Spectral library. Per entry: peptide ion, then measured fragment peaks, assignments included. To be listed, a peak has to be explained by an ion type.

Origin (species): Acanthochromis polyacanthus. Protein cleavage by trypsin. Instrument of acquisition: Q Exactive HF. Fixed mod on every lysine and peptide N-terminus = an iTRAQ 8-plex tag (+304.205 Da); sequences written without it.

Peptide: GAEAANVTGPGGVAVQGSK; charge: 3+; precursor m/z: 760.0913
#1 1075.562, int 0.39 b(9)
#2 1018.546, int 0.37 b(8)
#3 1000.533, int 0.24 b(8)-H2O
#4 917.497, int 0.66 b(7)
#5 893.533, int 0.45 y(6)
#6 822.497, int 0.40 y(5)
#7 818.428, int 0.92 b(6)
#8 723.427, int 0.43 y(4)
#9 706.402, int 0.36 y(4)-NH3
#10 704.385, int 0.40 b(5)
#11 633.348, int 0.36 b(4)
#12 595.370, int 1.00 y(3)
#13 562.312, int 0.31 b(3)
#14 538.353, int 0.25 y(2)
#15 451.316, int 0.42 y(1)
#16 433.269, int 0.18 b(2)
#17 382.208, int 0.24 internal-PGGVA
#18 311.171, int 0.25 internal-PGGV
#19 305.211, int 0.26 tag ion
#20 269.124, int 0.24 internal-GPGG
#21 228.134, int 0.19 internal-VQ
#22 212.103, int 0.51 internal-GPG
#23 155.082, int 0.27 internal-GP
Estimated probability: 0.99